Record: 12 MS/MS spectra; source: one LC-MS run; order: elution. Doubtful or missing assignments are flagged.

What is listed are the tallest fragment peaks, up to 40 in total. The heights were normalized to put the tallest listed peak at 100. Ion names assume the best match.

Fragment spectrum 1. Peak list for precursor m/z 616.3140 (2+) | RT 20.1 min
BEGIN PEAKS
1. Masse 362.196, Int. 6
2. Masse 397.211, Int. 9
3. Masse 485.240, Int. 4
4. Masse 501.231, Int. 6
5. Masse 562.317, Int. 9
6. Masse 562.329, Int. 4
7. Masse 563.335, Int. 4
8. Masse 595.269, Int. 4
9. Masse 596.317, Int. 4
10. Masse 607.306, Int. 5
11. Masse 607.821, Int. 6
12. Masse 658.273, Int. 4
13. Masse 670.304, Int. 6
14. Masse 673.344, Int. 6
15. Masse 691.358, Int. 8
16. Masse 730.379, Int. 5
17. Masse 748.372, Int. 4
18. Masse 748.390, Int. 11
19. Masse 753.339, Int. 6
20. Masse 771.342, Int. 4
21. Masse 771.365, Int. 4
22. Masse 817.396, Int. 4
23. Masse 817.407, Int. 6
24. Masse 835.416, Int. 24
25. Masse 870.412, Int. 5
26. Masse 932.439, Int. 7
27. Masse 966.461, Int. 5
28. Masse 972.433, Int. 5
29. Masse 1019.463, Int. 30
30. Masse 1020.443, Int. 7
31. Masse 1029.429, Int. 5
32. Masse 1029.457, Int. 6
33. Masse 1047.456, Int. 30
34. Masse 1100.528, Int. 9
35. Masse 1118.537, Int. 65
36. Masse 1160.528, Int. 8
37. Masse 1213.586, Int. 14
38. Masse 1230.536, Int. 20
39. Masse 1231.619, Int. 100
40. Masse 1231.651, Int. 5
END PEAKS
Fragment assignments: y5 = 562.317, y6 +E = 691.358, y7 +G = 748.390, y8 +S = 835.416, y9 +D[-18.0106] = 932.439, y10 +S = 1019.463, y11 +V = 1118.537, b4 = 397.211, b7 +SGE = 670.304, b8 +T = 771.342, b9 +V = 870.412, y6-H2O = 673.344, y7-H2O = 730.379, y8-H2O = 817.407, y10-H2O(2+) = 501.231, y11-H2O = 1100.528, b8-H2O = 753.339, b10-H2O = 966.461, precursor-H2O(2+) = 607.306, precursor = 1231.619
Peptide call: IVSD[-18.0106]SGETVNTK
Estimated confidence: 0.75
Lower-ranked matches: IVS[-18.0106]DSGETVNTK - 0.10
The site of the modification is ambiguous.

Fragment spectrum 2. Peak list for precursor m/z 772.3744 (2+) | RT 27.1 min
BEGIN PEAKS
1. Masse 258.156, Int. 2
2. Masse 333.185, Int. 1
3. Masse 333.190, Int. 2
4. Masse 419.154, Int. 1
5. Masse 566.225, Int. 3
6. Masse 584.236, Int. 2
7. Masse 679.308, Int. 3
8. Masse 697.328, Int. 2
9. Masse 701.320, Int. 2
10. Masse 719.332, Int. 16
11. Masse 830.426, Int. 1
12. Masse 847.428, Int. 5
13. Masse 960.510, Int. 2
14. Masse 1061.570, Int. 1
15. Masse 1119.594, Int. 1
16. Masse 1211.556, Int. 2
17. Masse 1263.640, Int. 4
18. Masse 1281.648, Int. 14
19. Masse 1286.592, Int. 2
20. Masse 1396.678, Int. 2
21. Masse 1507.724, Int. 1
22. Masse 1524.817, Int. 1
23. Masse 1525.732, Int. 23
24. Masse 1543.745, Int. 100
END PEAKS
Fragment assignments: y3 +GTR = 333.190, y7 = 719.332, y8 +K = 847.428, y9 +I = 960.510, y10 +T = 1061.570, y12 +YG = 1281.648, y13 +D = 1396.678, b5 = 584.236, b6 +I = 697.328, b11 = 1211.556, y2-H2O = 258.156, y7-H2O = 701.320, y12-H2O = 1263.640, b5-H2O = 566.225, b6-H2O = 679.308, precursor = 1543.745
Peptide call: FDYGTIKPSSDGTR
Estimated confidence: 0.99
Lower-ranked matches: none close
Error: +1.8 ppm

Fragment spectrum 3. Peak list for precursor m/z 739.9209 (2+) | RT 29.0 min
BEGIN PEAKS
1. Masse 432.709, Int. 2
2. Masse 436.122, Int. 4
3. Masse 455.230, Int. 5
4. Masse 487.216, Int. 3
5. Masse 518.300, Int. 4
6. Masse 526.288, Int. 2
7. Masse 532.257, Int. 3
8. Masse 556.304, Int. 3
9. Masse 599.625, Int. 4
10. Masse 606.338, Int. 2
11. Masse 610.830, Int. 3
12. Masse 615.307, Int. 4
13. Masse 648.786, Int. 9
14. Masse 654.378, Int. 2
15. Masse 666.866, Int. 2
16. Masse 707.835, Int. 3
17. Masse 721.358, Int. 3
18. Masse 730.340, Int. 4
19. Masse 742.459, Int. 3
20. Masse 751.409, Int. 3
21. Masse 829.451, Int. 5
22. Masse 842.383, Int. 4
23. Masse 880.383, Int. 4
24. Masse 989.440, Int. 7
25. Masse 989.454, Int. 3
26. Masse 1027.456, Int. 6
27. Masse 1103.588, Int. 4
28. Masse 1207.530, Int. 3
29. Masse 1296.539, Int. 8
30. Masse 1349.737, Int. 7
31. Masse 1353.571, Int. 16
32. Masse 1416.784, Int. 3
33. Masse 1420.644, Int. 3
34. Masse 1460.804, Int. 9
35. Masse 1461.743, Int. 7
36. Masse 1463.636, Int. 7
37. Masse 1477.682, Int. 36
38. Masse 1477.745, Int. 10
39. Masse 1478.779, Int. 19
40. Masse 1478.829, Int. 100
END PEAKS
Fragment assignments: no assignments
Peptide call: no reliable match

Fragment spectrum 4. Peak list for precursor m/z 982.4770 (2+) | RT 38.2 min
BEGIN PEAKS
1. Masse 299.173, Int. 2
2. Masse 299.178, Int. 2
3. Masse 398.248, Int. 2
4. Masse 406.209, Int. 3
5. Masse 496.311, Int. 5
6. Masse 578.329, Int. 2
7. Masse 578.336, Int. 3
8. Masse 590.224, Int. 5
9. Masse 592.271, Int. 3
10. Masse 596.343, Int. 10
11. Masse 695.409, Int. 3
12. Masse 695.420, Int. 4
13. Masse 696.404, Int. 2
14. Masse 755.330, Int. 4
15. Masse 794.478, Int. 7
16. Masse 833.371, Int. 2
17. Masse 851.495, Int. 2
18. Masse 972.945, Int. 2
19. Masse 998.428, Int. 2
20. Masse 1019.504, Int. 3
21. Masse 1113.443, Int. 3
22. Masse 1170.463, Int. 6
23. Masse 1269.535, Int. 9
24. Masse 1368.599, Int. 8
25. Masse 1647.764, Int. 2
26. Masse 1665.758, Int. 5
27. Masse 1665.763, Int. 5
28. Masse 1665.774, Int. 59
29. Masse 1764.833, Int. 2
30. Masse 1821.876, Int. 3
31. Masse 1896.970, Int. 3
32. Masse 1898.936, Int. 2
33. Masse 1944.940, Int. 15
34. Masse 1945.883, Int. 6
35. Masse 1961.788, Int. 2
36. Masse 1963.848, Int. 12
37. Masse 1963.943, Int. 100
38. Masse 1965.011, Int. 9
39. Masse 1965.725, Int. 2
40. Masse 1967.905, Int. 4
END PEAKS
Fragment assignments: y4 = 406.209, y6 +GE = 592.271, y7 +Y = 755.330, y9 +Q[+0.9840]N = 998.428, y10 +D = 1113.443, y11 +G = 1170.463, y12 +V = 1269.535, y13 +V = 1368.599, y16 +PSI = 1665.774, y17 +V = 1764.833, y18 +G = 1821.876, b4 = 299.173, b7 +PSI = 596.343, b8 +V = 695.409, b9 +V = 794.478, b10 +G = 851.495, y16-H2O = 1647.764, b7-H2O = 578.329, precursor = 1963.943, internal PSIVV = 496.311
Peptide call: AAGVPSIVVGDQ[+0.9840]NYGEGSSR
Estimated confidence: 0.55
Lower-ranked matches: AAGVPSIVVGDQN[+0.9840]YGEGSSR - 0.40
The site of the modification is ambiguous.

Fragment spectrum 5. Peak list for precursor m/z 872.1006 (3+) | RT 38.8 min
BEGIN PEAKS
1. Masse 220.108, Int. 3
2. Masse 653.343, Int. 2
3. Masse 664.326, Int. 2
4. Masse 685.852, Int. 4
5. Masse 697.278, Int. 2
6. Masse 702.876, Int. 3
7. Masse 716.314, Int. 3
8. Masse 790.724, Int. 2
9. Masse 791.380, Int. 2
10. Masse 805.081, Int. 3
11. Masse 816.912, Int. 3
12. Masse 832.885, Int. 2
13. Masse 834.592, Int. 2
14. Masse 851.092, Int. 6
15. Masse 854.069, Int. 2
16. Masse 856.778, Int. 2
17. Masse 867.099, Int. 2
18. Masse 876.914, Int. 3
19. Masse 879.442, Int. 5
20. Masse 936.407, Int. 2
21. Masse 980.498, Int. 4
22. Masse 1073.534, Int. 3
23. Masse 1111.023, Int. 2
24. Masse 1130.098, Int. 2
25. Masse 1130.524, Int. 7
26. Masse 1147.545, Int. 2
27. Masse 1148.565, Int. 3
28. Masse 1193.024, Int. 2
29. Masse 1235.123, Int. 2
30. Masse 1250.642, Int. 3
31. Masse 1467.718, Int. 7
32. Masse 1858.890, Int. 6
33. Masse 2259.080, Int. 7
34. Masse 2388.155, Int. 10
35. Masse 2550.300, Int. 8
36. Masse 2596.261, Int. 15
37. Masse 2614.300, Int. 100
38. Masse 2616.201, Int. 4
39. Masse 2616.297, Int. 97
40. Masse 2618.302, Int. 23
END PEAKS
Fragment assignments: y13 = 1467.718, y16 +DIY = 1858.890, y20 = 2259.080, y22(2+) +LK = 1250.642, b10 = 1147.545, y6-H2O = 664.326, b10-NH3 = 1130.524
Peptide call: NLKN[+0.9840]DAVDIYPSQVKDMM[+15.9949]TISSK
Estimated confidence: 0.15
Lower-ranked matches: NLKN[+0.9840]DAVDIYPSQVKDM[+15.9949]MTISSK - 0.10
The site of the modification is ambiguous.

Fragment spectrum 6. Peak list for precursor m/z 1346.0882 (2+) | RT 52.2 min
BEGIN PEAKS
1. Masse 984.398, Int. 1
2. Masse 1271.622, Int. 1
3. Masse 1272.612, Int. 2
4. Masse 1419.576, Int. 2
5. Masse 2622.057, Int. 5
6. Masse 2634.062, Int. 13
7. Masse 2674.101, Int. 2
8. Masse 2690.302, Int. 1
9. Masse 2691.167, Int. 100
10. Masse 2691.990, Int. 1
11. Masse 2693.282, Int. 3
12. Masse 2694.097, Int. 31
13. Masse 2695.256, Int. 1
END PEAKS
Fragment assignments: y11 = 1272.612, b9 = 984.398, b13 = 1419.576, precursor = 2691.167
Peptide call: SPFEGTSYDGTYNPGIFNYGFN[+0.9840]SR
Estimated confidence: 0.20
Lower-ranked matches: SPFEGTSYDGTYNPGIFN[+0.9840]YGFNSR - 0.20; SPFEGTSYDGTYNPGIFNYGFNSR as its M+1 isotope - 0.15

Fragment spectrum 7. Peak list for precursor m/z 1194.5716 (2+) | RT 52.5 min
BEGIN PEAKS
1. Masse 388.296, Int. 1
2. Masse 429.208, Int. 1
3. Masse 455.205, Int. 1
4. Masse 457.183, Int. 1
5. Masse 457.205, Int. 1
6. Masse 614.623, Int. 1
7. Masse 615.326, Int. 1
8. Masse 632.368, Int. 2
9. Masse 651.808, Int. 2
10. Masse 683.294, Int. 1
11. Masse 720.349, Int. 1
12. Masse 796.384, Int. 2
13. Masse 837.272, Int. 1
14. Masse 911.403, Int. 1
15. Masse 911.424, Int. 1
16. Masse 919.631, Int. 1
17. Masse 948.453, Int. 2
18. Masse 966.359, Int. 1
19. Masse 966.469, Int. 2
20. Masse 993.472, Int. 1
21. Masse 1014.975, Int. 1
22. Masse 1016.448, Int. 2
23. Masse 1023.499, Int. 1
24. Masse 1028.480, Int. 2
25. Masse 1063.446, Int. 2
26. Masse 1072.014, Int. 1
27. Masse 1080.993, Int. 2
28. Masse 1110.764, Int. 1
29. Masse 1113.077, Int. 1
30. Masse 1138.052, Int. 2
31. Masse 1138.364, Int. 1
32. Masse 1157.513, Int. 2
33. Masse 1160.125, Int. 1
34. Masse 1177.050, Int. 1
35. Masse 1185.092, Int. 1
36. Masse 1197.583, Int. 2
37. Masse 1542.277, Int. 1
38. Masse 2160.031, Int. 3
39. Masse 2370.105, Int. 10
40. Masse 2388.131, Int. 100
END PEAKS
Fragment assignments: y3 +LKK = 388.296, y5 +DE = 632.368, y16(2+) = 966.469, y17(2+) +N = 1023.499, y18(2+) +N[+0.9840] = 1080.993, b4 = 457.205, b6 +PE = 683.294, b7 +I = 796.384, b8 +D = 911.403, y5-NH3 = 615.326, y17-NH3(2+) = 1014.975, y18-H2O(2+) = 1072.014, b10-H2O = 1157.513, a4 = 429.208, precursor = 2388.131
Peptide call: NIN[+0.9840]NPEIDTYMSSYIDELKK
Estimated confidence: 0.50
Lower-ranked matches: N[+0.9840]INNPEIDTYMSSYIDELKK - 0.35
The site of the modification is ambiguous.
Protein match: Metalloprotease (D1632_01470, A0A3M7LD28)

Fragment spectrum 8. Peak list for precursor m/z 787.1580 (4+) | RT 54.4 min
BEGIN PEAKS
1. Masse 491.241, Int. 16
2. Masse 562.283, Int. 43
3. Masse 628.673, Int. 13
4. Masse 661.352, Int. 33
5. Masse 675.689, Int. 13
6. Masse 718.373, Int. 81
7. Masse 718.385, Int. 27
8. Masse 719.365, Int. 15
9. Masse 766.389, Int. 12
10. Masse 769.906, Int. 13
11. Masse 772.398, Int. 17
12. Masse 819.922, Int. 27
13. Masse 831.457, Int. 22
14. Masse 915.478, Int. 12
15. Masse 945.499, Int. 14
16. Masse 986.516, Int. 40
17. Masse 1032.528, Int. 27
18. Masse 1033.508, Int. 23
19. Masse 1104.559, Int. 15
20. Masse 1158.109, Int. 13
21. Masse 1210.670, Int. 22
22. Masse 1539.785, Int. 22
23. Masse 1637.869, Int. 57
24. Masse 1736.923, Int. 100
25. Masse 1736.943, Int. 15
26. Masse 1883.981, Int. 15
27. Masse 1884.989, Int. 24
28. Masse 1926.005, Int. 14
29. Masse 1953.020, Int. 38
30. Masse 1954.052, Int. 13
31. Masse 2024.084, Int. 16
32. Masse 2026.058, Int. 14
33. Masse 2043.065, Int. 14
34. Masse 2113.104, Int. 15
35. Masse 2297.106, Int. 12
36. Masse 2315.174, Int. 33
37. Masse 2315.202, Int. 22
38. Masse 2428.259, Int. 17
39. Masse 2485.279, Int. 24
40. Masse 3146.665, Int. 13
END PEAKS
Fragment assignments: y4 = 491.241, y5 +A = 562.283, y6 +V = 661.352, y7 +G = 718.373, y8 +L = 831.457, y9 +N = 945.499, y10 +S = 1032.528, b14 = 1539.785, b15(2+) +V = 819.922, b17 +VF = 1884.989, b18(2+) +S = 986.516, b19 +A = 2043.065, b22 +ASN = 2315.174, b22(3+) = 772.398, b23 +L = 2428.259, b24 +G = 2485.279, y21-NH3(2+) = 1104.559, b19-NH3 = 2026.058
Peptide call: IKPSTVHSAFQ[+0.9840]IDNVVFSAASNLGVADQTK
Estimated confidence: 0.35
Lower-ranked matches: IKPSTVHSAFQIDN[+0.9840]VVFSAASNLGVADQTK - 0.30
The site of the modification is ambiguous.

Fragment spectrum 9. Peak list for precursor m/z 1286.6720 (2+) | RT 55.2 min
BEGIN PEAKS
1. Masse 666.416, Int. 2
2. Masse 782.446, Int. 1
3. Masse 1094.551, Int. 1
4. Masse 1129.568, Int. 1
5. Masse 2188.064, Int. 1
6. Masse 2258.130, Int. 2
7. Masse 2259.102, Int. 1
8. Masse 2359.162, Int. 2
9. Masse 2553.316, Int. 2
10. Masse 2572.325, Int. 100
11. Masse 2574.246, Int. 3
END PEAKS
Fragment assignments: y20 = 2258.130, y20(2+) = 1129.568, y21 +T = 2359.162, b7 = 666.416
Peptide call: LVTAPLAN[+0.9840]GTFNTQDLTLFKDYK as its M+1 isotope
Estimated confidence: 0.50
Lower-ranked matches: none close

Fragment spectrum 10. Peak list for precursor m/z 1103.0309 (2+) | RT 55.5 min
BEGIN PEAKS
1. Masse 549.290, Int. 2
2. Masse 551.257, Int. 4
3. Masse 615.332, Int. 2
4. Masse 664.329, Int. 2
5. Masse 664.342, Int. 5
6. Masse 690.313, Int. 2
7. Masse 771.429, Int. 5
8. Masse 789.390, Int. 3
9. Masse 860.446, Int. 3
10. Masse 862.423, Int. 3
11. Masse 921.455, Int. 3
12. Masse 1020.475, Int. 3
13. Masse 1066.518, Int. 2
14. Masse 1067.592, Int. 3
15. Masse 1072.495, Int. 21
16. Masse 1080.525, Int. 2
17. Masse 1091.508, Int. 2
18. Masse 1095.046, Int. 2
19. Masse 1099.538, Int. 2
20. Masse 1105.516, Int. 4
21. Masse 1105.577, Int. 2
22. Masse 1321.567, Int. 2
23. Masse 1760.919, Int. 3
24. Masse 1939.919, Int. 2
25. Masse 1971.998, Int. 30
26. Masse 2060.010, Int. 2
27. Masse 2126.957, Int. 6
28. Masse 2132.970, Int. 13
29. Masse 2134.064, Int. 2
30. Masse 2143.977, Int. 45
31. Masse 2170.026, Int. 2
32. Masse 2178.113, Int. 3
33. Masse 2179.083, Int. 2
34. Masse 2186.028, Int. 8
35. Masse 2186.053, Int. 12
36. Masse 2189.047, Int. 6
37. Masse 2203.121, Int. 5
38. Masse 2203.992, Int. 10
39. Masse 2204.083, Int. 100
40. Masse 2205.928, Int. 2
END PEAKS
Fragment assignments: y5 = 549.290, y9 = 1020.475, y10 +A = 1091.508, y12 +DN[+0.9840] = 1321.567, b6 = 615.332, b8 +GV = 771.429
Peptide call: LSSVLDGVLDN[+0.9840]ANNGWESVSK
Estimated confidence: 0.65
Lower-ranked matches: none close

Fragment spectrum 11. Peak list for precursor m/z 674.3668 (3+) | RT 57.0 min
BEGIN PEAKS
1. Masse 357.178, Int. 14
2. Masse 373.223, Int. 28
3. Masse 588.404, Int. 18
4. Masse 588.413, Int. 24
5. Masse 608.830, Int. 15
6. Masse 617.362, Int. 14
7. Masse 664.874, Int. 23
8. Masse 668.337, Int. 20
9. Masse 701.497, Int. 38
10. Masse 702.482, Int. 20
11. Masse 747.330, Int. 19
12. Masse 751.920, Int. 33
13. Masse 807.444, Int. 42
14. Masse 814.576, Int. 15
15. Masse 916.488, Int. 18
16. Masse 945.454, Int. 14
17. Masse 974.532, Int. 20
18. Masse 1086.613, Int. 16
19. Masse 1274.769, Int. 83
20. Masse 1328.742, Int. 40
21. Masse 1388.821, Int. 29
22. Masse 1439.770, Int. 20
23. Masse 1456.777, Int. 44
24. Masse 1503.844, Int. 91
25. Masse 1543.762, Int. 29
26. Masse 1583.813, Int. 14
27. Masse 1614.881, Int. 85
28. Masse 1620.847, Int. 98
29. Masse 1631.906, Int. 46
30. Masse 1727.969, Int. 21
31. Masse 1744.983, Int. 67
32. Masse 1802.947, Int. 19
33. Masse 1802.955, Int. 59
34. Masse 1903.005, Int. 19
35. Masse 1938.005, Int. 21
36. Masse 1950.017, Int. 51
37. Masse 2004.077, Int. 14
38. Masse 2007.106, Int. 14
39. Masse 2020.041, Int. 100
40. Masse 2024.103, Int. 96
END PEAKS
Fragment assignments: y5 = 588.404, y6 +L = 701.497, y7 +I = 814.576, y11 = 1274.769, y12 +N = 1388.821, y13(2+) +N = 751.920, y14 +Q[+0.9840] = 1631.906, y15 +L = 1744.983, b6 = 747.330, y14-NH3 = 1614.881, y14-H2O(2+) = 807.444, y15-NH3 = 1727.969, internal LQ[+0.9840]N = 357.178
Peptide call: EFLQ[+0.9840]NNPSEFILLSIKK
Estimated confidence: 0.45
Lower-ranked matches: EFLQN[+0.9840]NPSEFILLSIKK - 0.25; EFLQNN[+0.9840]PSEFILLSIKK - 0.25
The site of the modification is ambiguous.

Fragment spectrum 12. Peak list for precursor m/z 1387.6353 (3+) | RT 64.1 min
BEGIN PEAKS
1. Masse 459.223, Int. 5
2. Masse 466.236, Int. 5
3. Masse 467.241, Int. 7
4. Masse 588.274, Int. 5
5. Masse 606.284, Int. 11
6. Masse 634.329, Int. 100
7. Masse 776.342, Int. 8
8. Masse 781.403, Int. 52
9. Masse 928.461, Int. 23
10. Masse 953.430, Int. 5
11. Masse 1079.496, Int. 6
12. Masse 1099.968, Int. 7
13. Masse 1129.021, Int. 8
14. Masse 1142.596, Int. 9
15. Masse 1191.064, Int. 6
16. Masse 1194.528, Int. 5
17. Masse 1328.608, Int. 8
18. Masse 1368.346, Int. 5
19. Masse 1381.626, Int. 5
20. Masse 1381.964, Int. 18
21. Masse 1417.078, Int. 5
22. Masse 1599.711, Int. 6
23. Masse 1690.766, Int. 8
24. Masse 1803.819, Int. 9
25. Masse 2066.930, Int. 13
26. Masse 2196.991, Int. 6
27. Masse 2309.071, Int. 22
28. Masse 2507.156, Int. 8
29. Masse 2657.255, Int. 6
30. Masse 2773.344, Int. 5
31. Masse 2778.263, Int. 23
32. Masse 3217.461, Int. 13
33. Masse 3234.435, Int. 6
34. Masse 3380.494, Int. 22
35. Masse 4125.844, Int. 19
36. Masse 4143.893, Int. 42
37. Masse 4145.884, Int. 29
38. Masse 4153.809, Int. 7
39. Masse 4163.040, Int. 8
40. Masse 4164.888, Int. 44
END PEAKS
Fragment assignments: y4 = 466.236, y6 +PA = 634.329, y7 +F = 781.403, y8 +F = 928.461, y10 +TL = 1142.596, y16 = 1803.819, y20 = 2309.071, b5 = 459.223, b6 +F = 606.284, b11 = 1079.496, b12 +D = 1194.528, b32 = 3380.494, b6-H2O = 588.274, b8-H2O = 776.342, precursor-H2O(3+) = 1381.626, precursor-NH3(3+) = 1381.964
Peptide call: SNVGTFSTGLDDPTNFGAALQYTC[+57.0215]TNN[+0.9840]GNTLFFPAAGYR
Estimated confidence: 0.60
Lower-ranked matches: SNVGTFSTGLDDPTNFGAALQYTC[+57.0215]TNNGN[+0.9840]TLFFPAAGYR - 0.10; SNVGTFSTGLDDPTNFGAALQYTC[+57.0215]TN[+0.9840]NGNTLFFPAAGYR - 0.05; SNVGTFSTGLDDPTNFGAALQ[+0.9840]YTC[+57.0215]TNNGNTLFFPAAGYR - 0.05
The site of the modification is ambiguous.
Protein match: Fibrobacter succinogenes major paralogous domain-containing protein (D1632_03365, A0A3M7LE72)

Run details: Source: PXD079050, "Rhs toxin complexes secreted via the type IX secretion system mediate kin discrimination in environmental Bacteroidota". The biological source of the sample is Chryseobacterium nematophagum. Recorded for this sample: material: culture supernatant (secreted proteins); genotype: wild type; time: overnight culture; extract: TCA precipitation. Digestion protease: trypsin. What were the spectra measured on? timsTOF HT.